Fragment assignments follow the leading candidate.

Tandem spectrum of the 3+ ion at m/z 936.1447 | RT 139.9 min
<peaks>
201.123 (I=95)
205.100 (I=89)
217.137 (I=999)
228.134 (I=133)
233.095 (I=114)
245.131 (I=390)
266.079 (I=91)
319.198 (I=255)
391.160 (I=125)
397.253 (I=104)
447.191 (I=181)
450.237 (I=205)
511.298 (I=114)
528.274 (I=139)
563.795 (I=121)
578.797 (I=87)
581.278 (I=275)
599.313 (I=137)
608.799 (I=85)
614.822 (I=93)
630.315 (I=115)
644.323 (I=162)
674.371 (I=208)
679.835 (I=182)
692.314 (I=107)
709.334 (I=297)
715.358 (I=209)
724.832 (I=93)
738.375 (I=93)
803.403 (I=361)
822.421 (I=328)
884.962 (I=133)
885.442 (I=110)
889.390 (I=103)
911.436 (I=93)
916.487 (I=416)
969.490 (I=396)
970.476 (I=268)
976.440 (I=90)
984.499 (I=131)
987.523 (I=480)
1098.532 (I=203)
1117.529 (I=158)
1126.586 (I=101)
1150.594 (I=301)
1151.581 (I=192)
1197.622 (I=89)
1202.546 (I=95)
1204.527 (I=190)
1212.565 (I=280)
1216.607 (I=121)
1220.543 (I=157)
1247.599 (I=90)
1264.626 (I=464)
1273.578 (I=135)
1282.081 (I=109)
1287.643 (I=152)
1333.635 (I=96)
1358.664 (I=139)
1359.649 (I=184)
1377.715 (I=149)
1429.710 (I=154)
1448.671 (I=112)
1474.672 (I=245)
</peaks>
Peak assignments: 205.100 -> a2, 233.095 -> b2, 397.253 -> y3, 450.237 -> y7-17^2, 511.298 -> y4, 608.799 -> b10^2, 644.323 -> b11^2, 674.371 -> y5, 679.835 -> b12^2, 715.358 -> b13^2, 738.375 -> int PFWHAV, 803.403 -> y6, 916.487 -> y7, 970.476 -> b8, 987.523 -> y8, 1117.529 -> b9, 1150.594 -> y9, 1216.607 -> b10, 1247.599 -> y10-17, 1264.626 -> y10, 1287.643 -> b11, 1358.664 -> b12, 1377.715 -> y11, 1429.710 -> b13
Ranked matches:
1) MTPFWHAVFVAAALNYAIEYNHLK - confident, 99%
Chemical formula: C135H192N32O32S; Theoretical neutral mass: 2805.4101 Da; Precursor mass error: +0.8 ppm; Bonds covered: 15 of 23; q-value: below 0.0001; Protein: Uncharacterized protein (NEMVEDRAFT_v1g245229, A7SH21); Taxon: Nematostella vectensis; Order taken from the database: M1-T2, P3-V8, H22-K24
Another precursor seems to contribute: MISDIDKDGSGTIDFNEFLQMMTAK, 3+, precursor 936.43. Ions: 245.131 -> b2, 319.198 -> y3, 447.191 -> b4, 581.278 -> y5, 709.334 -> y6, 822.421 -> y7, 969.490 -> y8, 1098.532 -> y9, 1220.543 -> b12, 1333.635 -> b13, 1359.649 -> y11, 1474.672 -> y12

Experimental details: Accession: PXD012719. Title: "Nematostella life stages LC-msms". Derived from Nematostella vectensis. Cleavage enzyme: trypsin. Spectra from Q Exactive, fragmentation method HCD.